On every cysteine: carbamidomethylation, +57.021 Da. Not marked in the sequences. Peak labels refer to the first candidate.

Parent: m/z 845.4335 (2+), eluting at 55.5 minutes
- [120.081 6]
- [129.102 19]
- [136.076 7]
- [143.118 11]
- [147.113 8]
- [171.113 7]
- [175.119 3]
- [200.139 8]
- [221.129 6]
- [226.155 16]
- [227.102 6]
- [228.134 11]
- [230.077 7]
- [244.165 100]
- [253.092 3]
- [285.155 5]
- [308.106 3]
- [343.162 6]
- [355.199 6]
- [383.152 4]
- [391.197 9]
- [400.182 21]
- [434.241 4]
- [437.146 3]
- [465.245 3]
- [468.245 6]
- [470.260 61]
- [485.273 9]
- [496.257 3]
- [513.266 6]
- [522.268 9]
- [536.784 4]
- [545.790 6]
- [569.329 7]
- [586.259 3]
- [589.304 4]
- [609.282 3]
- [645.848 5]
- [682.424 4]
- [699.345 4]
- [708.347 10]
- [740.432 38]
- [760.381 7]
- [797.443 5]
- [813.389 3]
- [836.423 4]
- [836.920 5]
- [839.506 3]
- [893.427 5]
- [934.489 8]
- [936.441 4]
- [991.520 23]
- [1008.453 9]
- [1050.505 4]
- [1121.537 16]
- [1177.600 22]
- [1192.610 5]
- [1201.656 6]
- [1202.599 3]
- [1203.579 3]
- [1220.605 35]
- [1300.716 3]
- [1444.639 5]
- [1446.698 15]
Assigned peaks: y1 +K 147.113 | y2 +P 244.165 | y4 +PE 470.260 | y5 +V 569.329 | y7 +DL 797.443 | y9 +GH 991.520 | y10 +W 1177.600 | y10(2+) 589.304 | y11(2+) +L 645.848 | y13(2+) +ND 760.381 | b2 +GI 171.113 | b3 +N 285.155 | b4 +D 400.182 | b5 +L 513.266 | b6 +W 699.345 | b8 +GH 893.427 | b9 +D 1008.453 | b10 +L 1121.537 | b11 +V 1220.605 | b13 +PE 1446.698 | y1-18 129.102 | y2-18 226.155 | y3-18 355.199 | b4-17 383.152 | b11-18 1202.599 | b11-17 1203.579 | a2 143.118 | a5 485.273 | a11 1192.610 | p-18(2+) 836.423 | p-17(2+) 836.920 | internal IN-28 200.139 | internal PE 227.102 | internal IN 228.134 | internal ND 230.077 | internal HD 253.092 | internal IND 343.162 | internal HDLV 465.245
Peptide candidates:
#1 GINDLWGHDLVPEPK 99%
Mods: none; Molecular formula: C77H116N20O23; Monoisotopic mass: 1688.8522 Da; Share of listed intensity explained: 75%; Backbone bonds with an ion: 11 of 14; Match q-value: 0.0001; Species: Psylliodes chrysocephalus

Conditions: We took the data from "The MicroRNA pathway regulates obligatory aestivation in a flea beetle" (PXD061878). The analysed material came from Psylliodes chrysocephalus. Sample conditions: material: whole body, adult females (pool of 4). The enzyme used for digestion was trypsin. The instrument in this experiment was Q Exactive; ions were fragmented by HCD.